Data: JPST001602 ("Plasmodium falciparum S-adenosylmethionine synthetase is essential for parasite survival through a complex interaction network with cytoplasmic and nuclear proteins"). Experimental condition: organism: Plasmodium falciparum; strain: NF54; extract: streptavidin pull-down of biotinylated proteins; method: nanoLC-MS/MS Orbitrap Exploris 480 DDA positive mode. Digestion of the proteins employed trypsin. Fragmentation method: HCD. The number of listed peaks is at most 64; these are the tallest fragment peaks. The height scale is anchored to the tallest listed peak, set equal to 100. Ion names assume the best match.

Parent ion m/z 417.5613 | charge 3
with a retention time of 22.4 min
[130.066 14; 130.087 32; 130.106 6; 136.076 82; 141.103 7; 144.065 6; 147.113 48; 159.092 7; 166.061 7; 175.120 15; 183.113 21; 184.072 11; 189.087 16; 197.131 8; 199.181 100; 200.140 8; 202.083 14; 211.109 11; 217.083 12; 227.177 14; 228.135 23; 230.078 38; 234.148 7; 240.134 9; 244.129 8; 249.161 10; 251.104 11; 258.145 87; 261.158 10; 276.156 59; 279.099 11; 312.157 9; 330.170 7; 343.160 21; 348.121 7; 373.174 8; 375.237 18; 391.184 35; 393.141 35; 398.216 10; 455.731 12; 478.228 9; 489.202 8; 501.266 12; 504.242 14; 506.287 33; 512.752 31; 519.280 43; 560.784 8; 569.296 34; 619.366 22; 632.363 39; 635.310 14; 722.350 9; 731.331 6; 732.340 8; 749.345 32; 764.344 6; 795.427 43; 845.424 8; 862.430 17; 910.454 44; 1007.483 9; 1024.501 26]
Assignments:
y1	147.113
y2	276.156
y3	391.184
y4	519.280
y5	632.363
y6	795.427
y6(2+)	398.216
y7	910.454
y7(2+)	455.731
y8	1024.501
y8(2+)	512.752
y9(2+)	569.296
b2	227.177
y1-NH3	130.087
y2-H2O	258.145
y3-H2O	373.174
y4-H2O	501.266
y8-NH3(2+)	504.242
y9-NH3(2+)	560.784
a2	199.181
internal LN-CO	200.140
internal ND-CO	202.083
internal LN	228.135
internal ND	230.078
internal KD	244.129
internal DY-CO	251.104
internal DY	279.099
internal LND	343.160
internal NDY	393.141
imm. Y	136.076
Possible identities:
  LLNDYIKDEK | 99%
Theoretical neutral mass: 1249.6554 Da
Mass error: +5.3 ppm
Matched intensity: 70%
Cleavages seen: 9 of 9
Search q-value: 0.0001
Stretches of unproven order: none